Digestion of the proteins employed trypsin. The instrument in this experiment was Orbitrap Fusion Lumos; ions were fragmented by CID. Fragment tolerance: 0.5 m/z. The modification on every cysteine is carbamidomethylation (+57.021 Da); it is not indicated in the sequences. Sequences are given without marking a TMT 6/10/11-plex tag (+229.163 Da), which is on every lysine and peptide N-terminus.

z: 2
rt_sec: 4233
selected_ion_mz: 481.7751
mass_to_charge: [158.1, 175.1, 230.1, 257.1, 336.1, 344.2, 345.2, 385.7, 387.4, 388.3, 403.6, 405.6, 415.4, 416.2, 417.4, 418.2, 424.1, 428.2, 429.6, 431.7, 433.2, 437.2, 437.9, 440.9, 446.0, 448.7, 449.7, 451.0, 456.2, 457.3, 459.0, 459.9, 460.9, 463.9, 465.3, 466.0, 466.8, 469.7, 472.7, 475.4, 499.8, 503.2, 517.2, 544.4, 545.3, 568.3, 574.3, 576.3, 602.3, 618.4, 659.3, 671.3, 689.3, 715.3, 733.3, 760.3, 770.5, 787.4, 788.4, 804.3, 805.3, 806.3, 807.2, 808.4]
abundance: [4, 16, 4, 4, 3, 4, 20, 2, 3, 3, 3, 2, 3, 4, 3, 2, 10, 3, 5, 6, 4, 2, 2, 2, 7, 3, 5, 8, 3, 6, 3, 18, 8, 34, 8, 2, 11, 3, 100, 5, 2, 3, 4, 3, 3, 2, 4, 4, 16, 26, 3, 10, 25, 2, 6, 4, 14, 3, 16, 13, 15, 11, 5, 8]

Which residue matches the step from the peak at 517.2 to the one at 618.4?
The separation is 101.2, consistent with threonine (T) at residue mass 101.0.

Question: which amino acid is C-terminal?
Residue: arginine (R).

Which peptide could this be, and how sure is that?
DTGVSVR
ID confidence: confident, 98%
Competing matches: n/a

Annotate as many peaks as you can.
{"y1-NH3": 158.1, "y1": 175.1, "b1": 345.2, "b2-H2O": 428.2, "p-H2O²⁺": 472.7, "b3": 503.2, "y5": 517.2, "a4": 574.3, "b4": 602.3, "y6": 618.4, "b5-H2O": 671.3, "b5": 689.3, "b6-H2O": 770.5, "b6": 788.4}